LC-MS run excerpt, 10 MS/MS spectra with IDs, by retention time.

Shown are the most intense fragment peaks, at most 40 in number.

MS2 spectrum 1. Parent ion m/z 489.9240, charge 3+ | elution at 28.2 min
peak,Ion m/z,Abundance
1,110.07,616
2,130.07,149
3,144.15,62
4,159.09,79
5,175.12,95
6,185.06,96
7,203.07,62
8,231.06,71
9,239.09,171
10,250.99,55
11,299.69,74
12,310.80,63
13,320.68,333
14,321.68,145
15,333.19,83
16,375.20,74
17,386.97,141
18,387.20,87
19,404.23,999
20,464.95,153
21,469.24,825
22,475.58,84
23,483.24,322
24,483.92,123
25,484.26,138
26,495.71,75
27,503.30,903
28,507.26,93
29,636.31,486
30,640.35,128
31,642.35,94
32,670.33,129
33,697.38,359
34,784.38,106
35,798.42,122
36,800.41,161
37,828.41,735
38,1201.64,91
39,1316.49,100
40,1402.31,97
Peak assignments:
- 404.23: y_4
- 503.30: y_5
- 828.41: b_9
- 110.07: imm H
- 697.38: y_7
- 320.68: y_6++
- 483.24: b_10++
- 800.41: a_9
- 484.26: b_6
- 670.33: b_7
- 640.35: y_6
- 483.92: prec-H2O+++
- 798.42: y_8
- 175.12: y_1
- 642.35: a_7
- 387.20: y_4-NH3
- 333.19: y_3
- 159.09: imm W
Potential peptides:
1. AARGAGWTGHVAGTR (confidence 0.99)
Mods: none | Precursor error: +0.7 ppm | Matched intensity: 63% | Order not shown by the fragments: A1-G6, G13-T14

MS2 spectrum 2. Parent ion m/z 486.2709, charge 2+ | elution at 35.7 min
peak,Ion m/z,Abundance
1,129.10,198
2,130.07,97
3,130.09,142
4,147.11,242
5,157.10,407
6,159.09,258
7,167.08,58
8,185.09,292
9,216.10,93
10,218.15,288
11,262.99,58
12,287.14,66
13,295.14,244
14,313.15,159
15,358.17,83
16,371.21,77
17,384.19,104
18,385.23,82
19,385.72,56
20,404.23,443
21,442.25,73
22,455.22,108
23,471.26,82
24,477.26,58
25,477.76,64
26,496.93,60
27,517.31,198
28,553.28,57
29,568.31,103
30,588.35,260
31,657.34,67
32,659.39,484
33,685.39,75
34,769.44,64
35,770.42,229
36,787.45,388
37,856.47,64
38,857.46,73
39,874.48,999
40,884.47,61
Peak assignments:
- 874.48: y_8
- 659.39: y_6
- 404.23: y_3
- 157.10: a_2
- 787.45: y_7
- 185.09: b_2
- 218.15: y_2
- 588.35: y_5
- 159.09: imm W
- 295.14: b_3-H2O
- 147.11: y_1
- 770.42: y_7-NH3
- 129.10: y_1-H2O
- 517.31: y_4
- 313.15: b_3
- 130.09: y_1-NH3
- 455.22: b_5
- 384.19: b_4
- 568.31: b_6
- 216.10: SQ internal
- 358.17: SQAA internal
- 371.21: ALW internal
- 442.25: AALW internal
- 857.46: y_8-NH3
- 287.14: SQA internal
- 477.76: prec-NH3++
- 856.47: y_8-H2O
- 167.08: b_2-H2O
- 477.26: prec-H2O++
Potential peptides:
1. PSQAALWAK (confidence 0.99)
Mods: none | Precursor error: +3.7 ppm | Matched intensity: 89% | Order not shown by the fragments: none

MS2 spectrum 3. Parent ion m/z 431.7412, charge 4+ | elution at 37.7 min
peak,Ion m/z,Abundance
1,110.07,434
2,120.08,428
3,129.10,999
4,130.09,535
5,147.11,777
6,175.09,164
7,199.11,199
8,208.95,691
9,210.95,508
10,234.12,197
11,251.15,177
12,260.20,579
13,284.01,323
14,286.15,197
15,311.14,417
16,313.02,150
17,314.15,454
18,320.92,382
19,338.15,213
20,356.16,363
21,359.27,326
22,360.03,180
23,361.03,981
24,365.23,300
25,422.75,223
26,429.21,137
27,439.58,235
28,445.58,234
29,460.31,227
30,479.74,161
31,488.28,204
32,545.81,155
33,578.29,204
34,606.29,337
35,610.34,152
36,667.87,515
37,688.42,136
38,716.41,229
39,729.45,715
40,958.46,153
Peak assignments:
- 129.10: y_1-H2O
- 147.11: y_1
- 729.45: y_7
- 260.20: y_2
- 130.09: y_1-NH3
- 667.87: y_12++
- 110.07: imm H
- 120.08: imm F
- 606.29: PEELH internal
- 359.27: y_3
- 365.23: y_7++
- 445.58: y_12+++
- 460.31: y_4
- 488.28: y_13+++
- 199.11: PT internal
- 234.12: a_2
- 251.15: LH internal
- 545.81: y_10-H2O++
- 610.34: y_11-H2O++
Potential peptides:
1. NFKPEELHPTATVLK (confidence 0.99)
Mods: none | Precursor error: +3.0 ppm | Matched intensity: 54% | Order not shown by the fragments: N1-F2, P4-H8, P9-A11

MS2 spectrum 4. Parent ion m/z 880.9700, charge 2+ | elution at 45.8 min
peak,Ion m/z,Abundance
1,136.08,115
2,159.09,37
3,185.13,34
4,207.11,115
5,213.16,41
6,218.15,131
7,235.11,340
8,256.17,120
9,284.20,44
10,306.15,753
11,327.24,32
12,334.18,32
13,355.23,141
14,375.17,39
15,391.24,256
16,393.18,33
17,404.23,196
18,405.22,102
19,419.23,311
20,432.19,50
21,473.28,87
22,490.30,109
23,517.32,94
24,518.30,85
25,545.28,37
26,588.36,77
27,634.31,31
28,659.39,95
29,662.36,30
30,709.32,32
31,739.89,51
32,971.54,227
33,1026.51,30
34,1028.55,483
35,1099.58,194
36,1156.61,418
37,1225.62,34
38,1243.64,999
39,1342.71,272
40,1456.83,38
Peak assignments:
- 1243.64: y_13
- 306.15: b_3
- 1028.55: y_10
- 1156.61: y_12
- 235.11: b_2
- 419.23: b_4
- 1342.71: y_14
- 391.24: a_4
- 971.54: y_9
- 404.23: y_3
- 1099.58: y_11
- 355.23: AALV internal
- 218.15: y_2
- 256.17: AAL internal
- 136.08: imm Y
- 207.11: a_2
- 490.30: a_5
- 659.39: y_6
- 517.32: y_4
- 518.30: b_5
- 588.36: y_5
- 284.20: ALV internal
- 213.16: LV internal
- 159.09: imm W
- 185.13: AL internal
- 662.36: b_7
Potential peptides:
1. YAALVSGAGPSQAALWAK (confidence 0.99)
Mods: none | Precursor error: -0.2 ppm | Matched intensity: 90% | Order not shown by the fragments: Y1-A2, P10-Q12, A17-K18

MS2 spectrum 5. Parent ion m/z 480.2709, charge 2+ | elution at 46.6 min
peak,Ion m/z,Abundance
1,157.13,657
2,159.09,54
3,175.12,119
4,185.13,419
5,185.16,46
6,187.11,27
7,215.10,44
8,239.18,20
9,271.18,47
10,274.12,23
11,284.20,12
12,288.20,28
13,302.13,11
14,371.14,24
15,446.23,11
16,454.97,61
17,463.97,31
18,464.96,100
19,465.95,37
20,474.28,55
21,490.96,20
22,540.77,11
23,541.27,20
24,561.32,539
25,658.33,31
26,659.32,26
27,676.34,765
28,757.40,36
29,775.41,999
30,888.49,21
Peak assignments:
- 775.41: y_6
- 676.34: y_5
- 157.13: a_2
- 561.32: y_4
- 185.13: b_2
- 175.12: y_1
- 474.28: y_3
- 159.09: imm W
- 271.18: y_2-NH3
- 215.10: VD internal
- 757.40: y_6-H2O
- 658.33: y_5-H2O
- 288.20: y_2
- 187.11: VD-CO internal
- 659.32: y_5-NH3
- 274.12: SW internal
- 888.49: y_7
- 284.20: b_3
- 302.13: VDS internal
Potential peptides:
1. ALVDSWLR (confidence 0.99)
Mods: none | Precursor error: +3.8 ppm | Matched intensity: 91% | Order not shown by the fragments: none

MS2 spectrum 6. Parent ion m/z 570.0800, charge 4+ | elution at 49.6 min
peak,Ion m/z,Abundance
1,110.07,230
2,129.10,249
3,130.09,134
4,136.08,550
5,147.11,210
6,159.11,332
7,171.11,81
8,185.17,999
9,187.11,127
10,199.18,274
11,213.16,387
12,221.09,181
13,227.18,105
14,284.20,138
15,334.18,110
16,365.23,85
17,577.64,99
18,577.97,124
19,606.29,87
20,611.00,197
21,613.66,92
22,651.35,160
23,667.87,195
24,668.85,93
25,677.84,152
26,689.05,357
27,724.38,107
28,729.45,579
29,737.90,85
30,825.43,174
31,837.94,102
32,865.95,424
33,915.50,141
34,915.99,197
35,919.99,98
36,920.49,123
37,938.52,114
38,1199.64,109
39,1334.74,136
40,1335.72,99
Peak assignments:
- 185.17: a_2
- 729.45: y_7
- 213.16: b_2
- 689.05: y_18+++
- 199.18: LL-CO internal
- 129.10: y_1-H2O
- 110.07: imm H
- 147.11: y_1
- 667.87: y_12++
- 651.35: y_17+++
- 1334.74: y_12
- 130.09: y_1-NH3
- 920.49: y_16++ M+1
- 227.18: LL internal
- 919.99: y_16++
- 613.66: y_16+++
- 606.29: PEELH internal
- 365.23: y_7++
Potential peptides:
1. LVLLDNFKPEELHPTATVLK (confidence 0.90)
Mods: none | Precursor error: +5.6 ppm | Matched intensity: 55% | Order not shown by the fragments: L1-V2, D5-K8, P9-H13, P14-L19

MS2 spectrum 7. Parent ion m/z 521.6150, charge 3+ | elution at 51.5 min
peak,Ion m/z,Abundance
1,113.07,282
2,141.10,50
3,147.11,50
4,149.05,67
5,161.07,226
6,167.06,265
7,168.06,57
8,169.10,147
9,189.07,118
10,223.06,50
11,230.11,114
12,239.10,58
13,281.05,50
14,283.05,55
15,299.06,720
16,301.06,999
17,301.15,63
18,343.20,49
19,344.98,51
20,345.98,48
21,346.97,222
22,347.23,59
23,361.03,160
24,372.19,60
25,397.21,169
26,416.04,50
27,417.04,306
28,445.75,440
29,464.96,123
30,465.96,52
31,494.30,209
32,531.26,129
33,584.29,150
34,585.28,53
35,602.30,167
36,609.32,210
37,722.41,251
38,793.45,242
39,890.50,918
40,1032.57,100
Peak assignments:
- 890.50: y_8
- 445.75: y_8++
- 722.41: y_6
- 793.45: y_7
- 161.07: a_2
- 609.32: y_5
- 494.30: y_4
- 397.21: PALD internal
- 602.30: b_6
- 584.29: b_6-H2O
- 169.10: AP internal
- 531.26: b_5
- 189.07: b_2
- 230.11: TQ internal
- 1032.57: y_10
- 301.15: TQA internal
- 372.19: TQAA internal
- 347.23: y_3
- 585.28: b_6-NH3
- 141.10: AP-CO internal
- 147.11: y_1
- 343.20: LTQ internal
Potential peptides:
1. GMLTQAAPALDFSLK (confidence 0.99)
Mods: none | Precursor error: +3.7 ppm | Matched intensity: 52% | Order not shown by the fragments: G1-M2, L3-Q5, S13-L14

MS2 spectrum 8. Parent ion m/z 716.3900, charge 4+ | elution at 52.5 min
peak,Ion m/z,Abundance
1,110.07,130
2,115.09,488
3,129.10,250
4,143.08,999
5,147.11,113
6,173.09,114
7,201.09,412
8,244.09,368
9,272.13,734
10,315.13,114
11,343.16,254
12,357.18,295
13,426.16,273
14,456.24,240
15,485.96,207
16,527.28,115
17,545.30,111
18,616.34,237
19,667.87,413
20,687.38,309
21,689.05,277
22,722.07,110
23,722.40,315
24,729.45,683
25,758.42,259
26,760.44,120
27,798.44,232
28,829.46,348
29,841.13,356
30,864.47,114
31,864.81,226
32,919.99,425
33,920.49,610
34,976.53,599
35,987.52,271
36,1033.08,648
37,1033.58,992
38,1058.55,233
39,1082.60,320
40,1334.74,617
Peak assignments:
- 143.08: b_2
- 1033.58: y_18++ M+1
- 272.13: b_3
- 729.45: y_7
- 1033.08: y_18++
- 1334.74: y_12
- 920.49: y_16++ M+1
- 976.53: y_17++
- 115.09: a_2
- 919.99: y_16++
- 667.87: y_12++
- 201.09: AE internal
- 244.09: GAD internal
- 1082.60: y_19++
- 357.18: GADL internal
- 689.05: y_18+++
- 343.16: b_4
- 129.10: y_1-H2O
- 456.24: LLDN internal
- 1058.55: b_20-H2O++
- 110.07: imm H
- 173.09: TA internal
- 864.47: y_24+++
- 315.13: AGAD internal
- 147.11: y_1
- 722.07: y_19+++
Potential peptides:
1. AAEAGADLVLLDNFKPEELHPTATVLK (confidence 0.90)
Mods: none | Precursor error: +4.7 ppm | Matched intensity: 76% | Order not shown by the fragments: G5-L8, D12-K15, P16-H20, P21-L26

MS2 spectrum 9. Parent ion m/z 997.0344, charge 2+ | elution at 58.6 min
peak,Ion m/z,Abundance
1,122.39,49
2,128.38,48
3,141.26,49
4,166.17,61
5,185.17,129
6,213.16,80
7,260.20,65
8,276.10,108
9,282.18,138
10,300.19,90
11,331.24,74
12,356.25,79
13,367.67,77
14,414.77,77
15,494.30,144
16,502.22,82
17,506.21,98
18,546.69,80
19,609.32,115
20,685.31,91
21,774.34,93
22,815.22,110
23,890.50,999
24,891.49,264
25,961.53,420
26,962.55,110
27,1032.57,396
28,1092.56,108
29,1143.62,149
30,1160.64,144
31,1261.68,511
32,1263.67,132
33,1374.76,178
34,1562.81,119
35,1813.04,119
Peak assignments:
- 890.50: y_8
- 1261.68: y_12
- 961.53: y_9
- 1032.57: y_10
- 1374.76: y_13
- 1143.62: y_11-NH3
- 494.30: y_4
- 1160.64: y_11
- 282.18: b_3-H2O
- 185.17: a_2
- 1562.81: y_15
- 609.32: y_5
- 276.10: SMG internal
- 300.19: b_3
- 213.16: b_2
- 260.20: y_2
Potential peptides:
1. VISMGMLTQAAPALDFSLK (confidence 0.99)
Mods: none | Precursor error: +5.9 ppm | Matched intensity: 68% | Order not shown by the fragments: V1-I2, G5-M6, P12-L14, F16-S17, L18-K19

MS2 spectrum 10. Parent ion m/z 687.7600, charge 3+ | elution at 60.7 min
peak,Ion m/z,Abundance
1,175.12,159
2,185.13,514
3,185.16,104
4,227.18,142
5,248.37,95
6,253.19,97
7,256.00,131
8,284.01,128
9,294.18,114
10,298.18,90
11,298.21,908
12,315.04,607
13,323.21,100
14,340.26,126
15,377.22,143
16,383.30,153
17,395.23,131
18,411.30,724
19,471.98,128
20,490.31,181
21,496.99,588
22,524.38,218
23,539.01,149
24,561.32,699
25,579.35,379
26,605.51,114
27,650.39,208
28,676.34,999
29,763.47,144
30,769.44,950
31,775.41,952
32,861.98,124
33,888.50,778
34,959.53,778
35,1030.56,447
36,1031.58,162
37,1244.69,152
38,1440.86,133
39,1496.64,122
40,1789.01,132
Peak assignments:
- 676.34: y_5
- 775.41: y_6
- 769.44: y_14++
- 298.21: b_3
- 959.53: y_8
- 888.50: y_7
- 411.30: b_4
- 561.32: y_4
- 185.13: b_2
- 1030.56: y_9
- 579.35: PPVTLA internal
- 524.38: b_5
- 175.12: y_1
- 383.30: a_4
- 1244.69: y_11
- 227.18: LL internal
- 340.26: LLL internal
- 294.18: PPV internal
Potential peptides:
1. LALLLPPVTLAALVDSWLR (confidence 0.90)
Mods: none | Precursor error: +8.9 ppm | Matched intensity: 71% | Order not shown by the fragments: L1-A2, P6-V8, T9-L10, S16-L18

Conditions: Organism(s): Homo sapiens. These are HCD spectra.